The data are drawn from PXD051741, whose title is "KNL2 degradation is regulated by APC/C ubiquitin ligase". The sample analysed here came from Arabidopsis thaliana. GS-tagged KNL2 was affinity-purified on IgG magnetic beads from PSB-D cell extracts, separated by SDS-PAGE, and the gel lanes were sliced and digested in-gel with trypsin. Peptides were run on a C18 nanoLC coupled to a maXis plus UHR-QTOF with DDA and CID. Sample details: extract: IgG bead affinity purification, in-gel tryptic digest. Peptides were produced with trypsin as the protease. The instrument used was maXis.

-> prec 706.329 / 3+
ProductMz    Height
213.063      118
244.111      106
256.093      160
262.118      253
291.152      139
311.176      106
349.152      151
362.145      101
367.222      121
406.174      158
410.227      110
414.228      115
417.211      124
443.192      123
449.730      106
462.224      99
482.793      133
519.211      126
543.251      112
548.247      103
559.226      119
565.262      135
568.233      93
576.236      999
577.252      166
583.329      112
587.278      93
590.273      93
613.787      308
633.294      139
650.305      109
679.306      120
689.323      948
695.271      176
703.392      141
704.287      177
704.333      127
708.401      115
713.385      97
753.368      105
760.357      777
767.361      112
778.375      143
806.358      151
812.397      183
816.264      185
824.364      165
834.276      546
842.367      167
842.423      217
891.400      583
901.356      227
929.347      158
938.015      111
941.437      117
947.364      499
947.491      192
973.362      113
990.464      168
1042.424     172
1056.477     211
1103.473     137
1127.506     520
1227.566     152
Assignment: EFFATM(ox)VVDAVMAIGNDDR (0.99)
Modifications: oxidation on M6
Observed mass: 2115.965 Da
What each peak is:
m/z 519.211: y4
m/z 576.236: y5
m/z 689.323: y6
m/z 760.357: y7
m/z 891.400: y8
m/z 990.464: y9
m/z 565.262: y16(3+)
m/z 842.367: b7
m/z 941.437: b8
m/z 1056.477: b9
m/z 1127.506: b10
m/z 406.174: b3-H2O
m/z 679.306: b6-CH4SO
m/z 778.375: b7-CH4SO
m/z 824.364: b7-H2O